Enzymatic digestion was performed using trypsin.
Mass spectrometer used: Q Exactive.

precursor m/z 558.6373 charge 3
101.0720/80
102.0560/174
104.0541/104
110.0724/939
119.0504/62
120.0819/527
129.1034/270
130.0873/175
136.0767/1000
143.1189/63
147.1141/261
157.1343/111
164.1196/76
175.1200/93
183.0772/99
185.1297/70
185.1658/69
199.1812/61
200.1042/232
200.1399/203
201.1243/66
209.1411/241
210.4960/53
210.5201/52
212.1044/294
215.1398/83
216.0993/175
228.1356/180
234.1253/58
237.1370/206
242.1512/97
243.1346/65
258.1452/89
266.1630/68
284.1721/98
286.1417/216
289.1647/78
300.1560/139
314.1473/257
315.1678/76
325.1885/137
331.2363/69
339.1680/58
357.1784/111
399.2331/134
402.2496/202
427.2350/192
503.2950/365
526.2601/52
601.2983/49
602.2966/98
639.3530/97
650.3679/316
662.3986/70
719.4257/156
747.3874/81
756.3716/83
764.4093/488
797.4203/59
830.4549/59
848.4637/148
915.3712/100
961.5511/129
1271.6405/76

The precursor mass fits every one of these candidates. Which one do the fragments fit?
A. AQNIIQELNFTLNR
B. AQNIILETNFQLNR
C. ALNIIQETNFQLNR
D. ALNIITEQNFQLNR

AQNIIQELNFTLNR, option A. b and y ions matched to peaks: 10 for A, 6 for B, 4 for C and 4 for D.

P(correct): 99%
Peak annotations:
- imm(F), 120.08
- y6, 764.41
- y4, 503.30
- y5, 650.37
- b3, 314.15
- b2, 200.10
- y3, 402.25
- b4, 427.24
- imm(E), 102.06
- int(ELN), 357.18
- b2-17, 183.08
- y1, 175.12
- y6-17, 747.39
- imm(Q), 101.07
- y2, 289.16
- b7, 797.42
- int(ELN-18), 339.17